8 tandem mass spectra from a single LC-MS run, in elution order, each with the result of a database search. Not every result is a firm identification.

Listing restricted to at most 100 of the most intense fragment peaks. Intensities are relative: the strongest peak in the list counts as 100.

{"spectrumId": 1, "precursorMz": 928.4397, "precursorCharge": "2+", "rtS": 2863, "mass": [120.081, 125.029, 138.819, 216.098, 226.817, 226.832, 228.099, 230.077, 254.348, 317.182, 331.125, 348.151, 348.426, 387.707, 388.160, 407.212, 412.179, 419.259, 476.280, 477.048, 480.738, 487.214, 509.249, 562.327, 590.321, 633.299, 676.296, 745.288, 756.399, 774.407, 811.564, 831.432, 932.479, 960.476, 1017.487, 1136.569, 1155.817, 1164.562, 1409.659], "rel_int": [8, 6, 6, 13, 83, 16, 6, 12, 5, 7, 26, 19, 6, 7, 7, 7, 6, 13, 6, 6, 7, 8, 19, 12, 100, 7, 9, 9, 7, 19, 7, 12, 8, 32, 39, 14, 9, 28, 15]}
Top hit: (+304.21)-NGNPSGEGFTSGVTNN
Confidence in the match: near certain
Precursor error: -1.1 ppm; Intensity explained: 62%; Specificity: one end was not made by the enzyme
Interpreted peaks: 120.081 -> imm F | 216.098 -> int TN | 230.077 -> y2-NH3 | 331.125 -> y3-NH3 | 348.151 -> y3 | 419.259 -> b1 | 476.280 -> b2 | 487.214 -> y5-NH3 | 562.327 -> a3 | 590.321 -> b3 | 756.399 -> b5-H2O | 774.407 -> b5 | 831.432 -> b6 | 932.479 -> a7 | 960.476 -> b7 | 1017.487 -> b8 | 1136.569 -> a9 | 1164.562 -> b9 | 1409.659 -> b12

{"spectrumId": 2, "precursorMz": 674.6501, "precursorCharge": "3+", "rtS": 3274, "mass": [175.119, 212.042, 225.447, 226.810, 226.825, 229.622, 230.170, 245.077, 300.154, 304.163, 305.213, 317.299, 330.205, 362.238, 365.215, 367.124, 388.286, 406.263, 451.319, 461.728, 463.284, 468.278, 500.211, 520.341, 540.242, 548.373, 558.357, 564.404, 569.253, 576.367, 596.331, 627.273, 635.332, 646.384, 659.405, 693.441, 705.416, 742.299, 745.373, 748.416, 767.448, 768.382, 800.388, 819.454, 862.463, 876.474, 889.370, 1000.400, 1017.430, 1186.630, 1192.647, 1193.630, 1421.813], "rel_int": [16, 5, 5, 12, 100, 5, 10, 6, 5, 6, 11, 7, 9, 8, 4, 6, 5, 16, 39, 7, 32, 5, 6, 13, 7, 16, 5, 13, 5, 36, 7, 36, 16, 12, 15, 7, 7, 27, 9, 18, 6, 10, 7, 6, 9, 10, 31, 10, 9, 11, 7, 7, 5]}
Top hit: (+304.21)-GTLT(+27.99)NGEQFDSSYDR
Confidence in the match: very likely
Precursor error: -0.7 ppm; Intensity explained: 39%
Interpreted peaks: 175.119 -> y1 | 305.213 -> cleaved tag | 362.238 -> b1 | 463.284 -> b2 | 500.211 -> y8-H2O++ | 540.242 -> y4 | 548.373 -> a3 | 558.357 -> b3-H2O | 576.367 -> b3 | 627.273 -> y5 | 705.416 -> b4 | 742.299 -> y6 | 819.454 -> b5 | 876.474 -> b6 | 889.370 -> y7 | 1000.400 -> y8-NH3 | 1017.430 -> y8

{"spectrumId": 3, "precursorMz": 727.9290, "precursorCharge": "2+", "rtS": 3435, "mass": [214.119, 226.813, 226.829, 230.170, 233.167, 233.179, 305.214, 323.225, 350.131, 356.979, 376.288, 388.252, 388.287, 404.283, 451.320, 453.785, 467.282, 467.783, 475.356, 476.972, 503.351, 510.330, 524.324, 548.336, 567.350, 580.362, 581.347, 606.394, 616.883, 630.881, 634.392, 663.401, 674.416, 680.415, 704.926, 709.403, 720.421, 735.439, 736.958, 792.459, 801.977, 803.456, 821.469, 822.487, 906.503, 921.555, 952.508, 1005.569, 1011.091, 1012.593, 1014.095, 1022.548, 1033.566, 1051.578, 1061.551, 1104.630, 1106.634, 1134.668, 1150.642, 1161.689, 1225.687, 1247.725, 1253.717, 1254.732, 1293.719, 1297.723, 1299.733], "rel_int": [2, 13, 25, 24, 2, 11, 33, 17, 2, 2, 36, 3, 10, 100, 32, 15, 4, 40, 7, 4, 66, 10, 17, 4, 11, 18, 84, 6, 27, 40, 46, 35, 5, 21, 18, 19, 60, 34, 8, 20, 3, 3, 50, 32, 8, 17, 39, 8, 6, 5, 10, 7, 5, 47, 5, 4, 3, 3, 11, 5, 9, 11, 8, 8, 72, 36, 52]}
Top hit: (+304.21)-VVMTGPS(+27.99)K(+304.21)
Confidence in the match: very likely
Precursor error: -1.7 ppm; Intensity explained: 45%
Interpreted peaks: 305.214 -> cleaved tag | 376.288 -> a1 | 404.283 -> b1 | 451.320 -> y1 | 475.356 -> a2 | 503.351 -> b2 | 548.336 -> y2-H2O | 606.394 -> a3 | 634.392 -> b3 | 663.401 -> y3 | 720.421 -> y4 | 735.439 -> b4 | 792.459 -> b5 | 803.456 -> y5-H2O | 821.469 -> y5 | 952.508 -> y6 | 1033.566 -> y7-H2O | 1051.578 -> y7

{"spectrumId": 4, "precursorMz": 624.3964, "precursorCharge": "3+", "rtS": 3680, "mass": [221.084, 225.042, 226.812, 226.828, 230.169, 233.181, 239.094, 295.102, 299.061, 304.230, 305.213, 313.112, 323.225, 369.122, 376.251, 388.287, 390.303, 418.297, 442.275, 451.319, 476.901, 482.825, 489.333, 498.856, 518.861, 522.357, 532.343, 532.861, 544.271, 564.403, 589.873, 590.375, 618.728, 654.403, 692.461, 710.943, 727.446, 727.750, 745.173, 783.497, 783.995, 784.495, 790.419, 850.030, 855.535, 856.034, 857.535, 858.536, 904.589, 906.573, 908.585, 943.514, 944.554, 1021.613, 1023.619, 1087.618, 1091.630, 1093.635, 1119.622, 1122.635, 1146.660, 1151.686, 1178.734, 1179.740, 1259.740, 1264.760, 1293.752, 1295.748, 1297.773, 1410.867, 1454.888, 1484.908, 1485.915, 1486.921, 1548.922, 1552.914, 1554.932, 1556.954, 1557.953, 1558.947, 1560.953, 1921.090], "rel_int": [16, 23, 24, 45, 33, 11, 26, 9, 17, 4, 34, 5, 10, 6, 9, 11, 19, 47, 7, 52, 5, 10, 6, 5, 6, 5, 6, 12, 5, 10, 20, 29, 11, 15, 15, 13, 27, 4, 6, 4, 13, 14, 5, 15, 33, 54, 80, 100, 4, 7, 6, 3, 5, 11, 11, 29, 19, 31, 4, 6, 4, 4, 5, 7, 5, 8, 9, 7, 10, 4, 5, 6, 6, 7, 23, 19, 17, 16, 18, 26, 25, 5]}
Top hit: (+304.21)-LN(+0.98)K(+304.21)VDQLK(+304.21)
Confidence in the match: likely
Interpreted peaks: 390.303 -> a1 | 418.297 -> b1 | 451.319 -> y1 | 532.861 -> b4++ | 564.403 -> y2 | 590.375 -> b5++ | 618.728 -> precursor-NH3+++ | 654.403 -> b6++ | 692.461 -> y3 | 710.943 -> b7++ | 727.446 -> y7++ | 906.573 -> y5 | 1179.740 -> b5

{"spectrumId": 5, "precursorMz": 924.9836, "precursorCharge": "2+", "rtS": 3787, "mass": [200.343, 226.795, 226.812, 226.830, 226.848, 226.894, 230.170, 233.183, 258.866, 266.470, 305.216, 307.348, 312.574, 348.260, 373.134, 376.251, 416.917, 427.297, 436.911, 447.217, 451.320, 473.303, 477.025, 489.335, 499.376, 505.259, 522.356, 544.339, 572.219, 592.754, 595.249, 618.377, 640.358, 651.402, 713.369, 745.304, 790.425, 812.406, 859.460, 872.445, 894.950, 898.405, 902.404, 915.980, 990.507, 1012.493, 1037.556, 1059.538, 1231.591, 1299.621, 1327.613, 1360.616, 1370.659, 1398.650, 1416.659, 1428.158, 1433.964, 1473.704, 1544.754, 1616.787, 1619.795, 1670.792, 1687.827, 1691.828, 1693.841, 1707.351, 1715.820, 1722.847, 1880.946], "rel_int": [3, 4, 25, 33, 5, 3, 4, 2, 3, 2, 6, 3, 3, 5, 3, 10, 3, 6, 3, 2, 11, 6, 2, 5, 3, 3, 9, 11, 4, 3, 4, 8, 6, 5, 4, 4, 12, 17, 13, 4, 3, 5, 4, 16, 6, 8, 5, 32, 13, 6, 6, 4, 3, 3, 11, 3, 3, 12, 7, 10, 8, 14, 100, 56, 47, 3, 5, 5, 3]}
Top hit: (+304.21)-ALEGDAEWEAK(+304.21) + a sodium ion in place of a proton (+21.982 Da) (site open)
Confidence in the match: very likely
Interpreted peaks: 305.216 -> cleaved tag | 348.260 -> a1 | 373.134 -> int EGDA | 376.251 -> b1 | 451.320 -> y1 | 489.335 -> b2 | 522.356 -> y2 | 618.377 -> b3 | 790.425 -> b5 | 859.460 -> y4 | 915.980 -> precursor-H2O++ | 990.507 -> b7 | 1059.538 -> y6 | 1231.591 -> y8 | 1299.621 -> a9 | 1327.613 -> b9 | 1370.659 -> a10 | 1398.650 -> b10 | 1473.704 -> y10

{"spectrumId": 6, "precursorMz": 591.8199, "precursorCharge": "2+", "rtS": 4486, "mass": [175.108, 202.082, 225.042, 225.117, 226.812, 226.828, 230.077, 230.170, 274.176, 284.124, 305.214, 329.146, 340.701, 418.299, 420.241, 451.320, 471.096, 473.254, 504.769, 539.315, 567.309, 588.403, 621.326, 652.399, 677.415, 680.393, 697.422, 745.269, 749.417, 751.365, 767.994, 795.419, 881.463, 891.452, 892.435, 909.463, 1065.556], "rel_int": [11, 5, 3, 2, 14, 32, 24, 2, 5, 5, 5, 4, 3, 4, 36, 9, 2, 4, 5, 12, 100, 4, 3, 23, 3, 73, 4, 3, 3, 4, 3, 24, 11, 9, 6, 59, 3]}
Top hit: (+304.21)-DFIN(+0.98)NVGV
Confidence in the match: very likely
Precursor error: -0.0 ppm; Intensity explained: 78%
Interpreted peaks: 175.108 -> y2 | 202.082 -> int N(+0.98)N-CO | 230.077 -> int N(+0.98)N | 274.176 -> y3 | 305.214 -> cleaved tag | 329.146 -> int N(+0.98)NV | 420.241 -> b1 | 539.315 -> a2 | 567.309 -> b2 | 652.399 -> a3 | 680.393 -> b3 | 795.419 -> b4 | 881.463 -> a5 | 891.452 -> b5-H2O | 892.435 -> b5-NH3 | 909.463 -> b5 | 1065.556 -> b7

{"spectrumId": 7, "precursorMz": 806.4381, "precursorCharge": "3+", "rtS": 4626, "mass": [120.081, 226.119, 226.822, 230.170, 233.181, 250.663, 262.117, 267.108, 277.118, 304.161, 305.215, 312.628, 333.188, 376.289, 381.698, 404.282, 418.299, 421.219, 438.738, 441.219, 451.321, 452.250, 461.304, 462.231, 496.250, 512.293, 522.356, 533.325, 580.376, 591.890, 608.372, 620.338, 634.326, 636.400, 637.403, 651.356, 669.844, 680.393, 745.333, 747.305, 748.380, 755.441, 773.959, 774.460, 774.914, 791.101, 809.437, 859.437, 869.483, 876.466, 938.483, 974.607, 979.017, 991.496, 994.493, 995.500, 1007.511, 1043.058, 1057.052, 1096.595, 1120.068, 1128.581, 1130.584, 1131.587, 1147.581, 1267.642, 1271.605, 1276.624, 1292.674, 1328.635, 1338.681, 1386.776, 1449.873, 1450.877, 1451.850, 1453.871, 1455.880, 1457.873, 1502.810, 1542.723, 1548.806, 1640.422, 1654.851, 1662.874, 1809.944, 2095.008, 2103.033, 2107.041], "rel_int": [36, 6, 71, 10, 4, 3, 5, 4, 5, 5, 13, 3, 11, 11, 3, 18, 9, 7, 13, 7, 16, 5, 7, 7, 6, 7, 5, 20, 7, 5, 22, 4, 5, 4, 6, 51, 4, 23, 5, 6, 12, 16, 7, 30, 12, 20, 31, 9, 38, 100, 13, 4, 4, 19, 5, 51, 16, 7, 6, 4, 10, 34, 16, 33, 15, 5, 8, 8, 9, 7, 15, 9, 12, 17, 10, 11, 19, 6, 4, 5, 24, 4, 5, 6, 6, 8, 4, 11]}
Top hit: (+304.21)-VGFFNPIAS(+27.99)EK(+304.21)EEGTR
Confidence in the match: very likely
Precursor error: +1.7 ppm; Intensity explained: 25%
Interpreted peaks: 120.081 -> imm F | 305.215 -> cleaved tag | 333.188 -> y3 | 376.289 -> a1 | 404.282 -> b1 | 461.304 -> b2 | 462.231 -> y4 | 512.293 -> y6++ | 580.376 -> a3 | 608.372 -> b3 | 634.326 -> y8++ | 669.844 -> y9++ | 755.441 -> b4 | 774.914 -> y11++ | 869.483 -> b5 | 1007.511 -> y15++ | 1043.058 -> b13++ | 1267.642 -> y8 | 1338.681 -> y9 | 1548.806 -> y11 | 1662.874 -> y12 | 1809.944 -> y13

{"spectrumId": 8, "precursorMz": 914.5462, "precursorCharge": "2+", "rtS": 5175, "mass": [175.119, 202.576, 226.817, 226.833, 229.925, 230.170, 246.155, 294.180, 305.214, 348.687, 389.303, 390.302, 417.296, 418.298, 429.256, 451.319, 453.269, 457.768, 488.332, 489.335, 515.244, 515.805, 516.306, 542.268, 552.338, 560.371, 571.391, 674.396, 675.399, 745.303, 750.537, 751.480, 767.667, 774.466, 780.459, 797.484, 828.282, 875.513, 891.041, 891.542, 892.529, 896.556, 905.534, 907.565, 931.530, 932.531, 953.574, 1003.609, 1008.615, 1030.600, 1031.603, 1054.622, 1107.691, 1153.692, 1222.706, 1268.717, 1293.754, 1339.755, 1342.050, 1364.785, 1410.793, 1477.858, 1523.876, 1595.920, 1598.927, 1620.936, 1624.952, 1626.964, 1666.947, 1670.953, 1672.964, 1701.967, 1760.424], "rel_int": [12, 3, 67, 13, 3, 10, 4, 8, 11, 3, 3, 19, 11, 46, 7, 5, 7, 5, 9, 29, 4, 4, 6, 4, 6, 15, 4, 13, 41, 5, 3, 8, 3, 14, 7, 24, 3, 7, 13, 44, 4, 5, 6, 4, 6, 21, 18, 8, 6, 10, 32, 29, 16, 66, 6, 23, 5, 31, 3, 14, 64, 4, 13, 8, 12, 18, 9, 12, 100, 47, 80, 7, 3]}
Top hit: (+304.21)-LAADVTGVPT(+27.99)LLVAR
Confidence in the match: very likely
Precursor error: -0.7 ppm; Intensity explained: 46%
Interpreted peaks: 175.119 -> y1 | 246.155 -> y2 | 305.214 -> cleaved tag | 390.302 -> a1 | 418.298 -> b1 | 453.269 -> int PT(+27.99)LL | 489.335 -> b2 | 552.338 -> int PT(+27.99)LLV | 560.371 -> b3 | 571.391 -> y5 | 675.399 -> b4 | 774.466 -> b5 | 780.459 -> y7-NH3 | 797.484 -> y7 | 875.513 -> b6 | 896.556 -> y8 | 905.534 -> precursor-H2O++ | 932.531 -> b7 | 953.574 -> y9 | 1003.609 -> a8 | 1031.603 -> b8 | 1054.622 -> y10 | 1153.692 -> y11 | 1268.717 -> y12 | 1339.755 -> y13 | 1410.793 -> y14

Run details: The protease here was trypsin. These spectra were measured on Orbitrap Fusion Lumos.